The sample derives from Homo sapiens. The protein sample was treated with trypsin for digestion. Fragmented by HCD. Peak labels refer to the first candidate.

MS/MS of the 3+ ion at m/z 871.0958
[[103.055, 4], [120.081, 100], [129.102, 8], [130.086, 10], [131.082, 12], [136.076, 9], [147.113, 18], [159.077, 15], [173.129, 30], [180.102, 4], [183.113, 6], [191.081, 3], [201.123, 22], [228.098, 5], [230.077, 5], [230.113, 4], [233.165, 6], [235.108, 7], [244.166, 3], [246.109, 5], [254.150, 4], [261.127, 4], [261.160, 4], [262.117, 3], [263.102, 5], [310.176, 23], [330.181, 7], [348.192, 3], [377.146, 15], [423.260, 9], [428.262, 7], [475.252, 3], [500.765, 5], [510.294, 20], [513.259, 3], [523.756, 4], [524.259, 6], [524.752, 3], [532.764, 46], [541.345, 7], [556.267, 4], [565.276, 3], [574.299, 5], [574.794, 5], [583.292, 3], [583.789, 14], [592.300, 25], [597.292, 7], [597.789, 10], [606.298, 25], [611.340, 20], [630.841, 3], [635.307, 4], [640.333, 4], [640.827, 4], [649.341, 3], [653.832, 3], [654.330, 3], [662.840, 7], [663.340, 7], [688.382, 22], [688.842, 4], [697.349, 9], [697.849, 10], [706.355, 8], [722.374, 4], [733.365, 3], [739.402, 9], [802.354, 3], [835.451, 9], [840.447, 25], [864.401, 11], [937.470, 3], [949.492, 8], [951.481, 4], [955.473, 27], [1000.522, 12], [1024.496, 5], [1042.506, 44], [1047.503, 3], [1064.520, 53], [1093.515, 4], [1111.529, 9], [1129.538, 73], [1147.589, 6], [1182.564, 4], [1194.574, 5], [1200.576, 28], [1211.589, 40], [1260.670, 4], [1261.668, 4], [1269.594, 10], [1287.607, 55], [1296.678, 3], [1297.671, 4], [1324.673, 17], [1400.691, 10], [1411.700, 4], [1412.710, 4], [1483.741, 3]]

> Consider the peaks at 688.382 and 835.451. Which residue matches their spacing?
Between the peaks lies a gap of 147.069, matching phenylalanine (F), for which the residue mass is 147.068.

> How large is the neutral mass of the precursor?
Taking the proton mass 1.00728 off the m/z and then multiplying by 3 gives 2610.266 Da.

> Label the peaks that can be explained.
- 147.113: y1
- 310.176: y2
- 423.260: y3
- 510.294: y4
- 611.340: y5
- 739.402: y6
- 840.447: y7
- 955.473: y8
- 1042.506: y9
- 1129.538: y10
- 565.276: y10²⁺
- 1200.576: y11
- 1287.607: y12
- 1400.691: y13
- 201.123: b2
- 428.262: b4
- 541.345: b5
- 688.382: b6
- 835.451: b7
- 949.492: b8
- 475.252: b8²⁺
- 1064.520: b9
- 532.764: b9²⁺
- 1211.589: b10
- 606.298: b10²⁺
- 1324.673: b11
- 662.840: b11²⁺
- 1411.700: b12
- 706.355: b12²⁺
- 129.102: y1-H2O
- 130.086: y1-NH3
- 722.374: y6-NH3
- 937.470: y8-H2O
- 1024.496: y9-H2O
- 1111.529: y10-H2O
- 556.267: y10-H2O²⁺
- 1182.564: y11-H2O
- 1269.594: y12-H2O
- 635.307: y12-H2O²⁺
- 183.113: b2-H2O
- 254.150: b3-H2O
- 1000.522: b9-CH4SO
- 1047.503: b9-NH3
- 523.756: b9-H2O²⁺
- 1147.589: b10-CH4SO
- 597.292: b10-H2O²⁺
- 597.789: b10-NH3²⁺
- 1260.670: b11-CH4SO
- 653.832: b11-H2O²⁺
- 654.330: b11-NH3²⁺
- 697.349: b12-H2O²⁺
- 697.849: b12-NH3²⁺
- 733.365: b13-NH3²⁺
- 173.129: a2
- 244.166: a3
- 1296.678: a11
- 131.082: int SA-CO
- 159.077: int SA
- 228.098: int SAS-H2O
- 230.077: int ND
- 230.113: int TQ
- 233.165: int FL-CO
- 235.108: int DF-CO
- 246.109: int SAS
- 261.127: int LM[Oxidation]
- 261.160: int FL
- 262.117: int FN
- 263.102: int DF
- 330.181: int FLS-H2O
- 348.192: int FLS
- 377.146: int FND
- 120.081: Imm-F
- 136.076: Imm-Y
- 663.340: b11²⁺ M+1
- 1261.668: b11-CH4SO M+1
- 1297.671: a11 M+1
- 1412.710: b12 M+1

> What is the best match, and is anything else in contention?
SLARLM[Oxidation]FNDFLSASSDTQTSLYK, confident

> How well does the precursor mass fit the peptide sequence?
Calc. m/z 871.0951, error +0.8 ppm.

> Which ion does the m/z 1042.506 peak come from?
The annotation at m/z 1042.506 is y9, which stands for the last 9 residues (SDTQTSLYK), charge 1+.

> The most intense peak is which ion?
The peak at m/z 120.081 is Imm-F: the immonium ion of phenylalanine.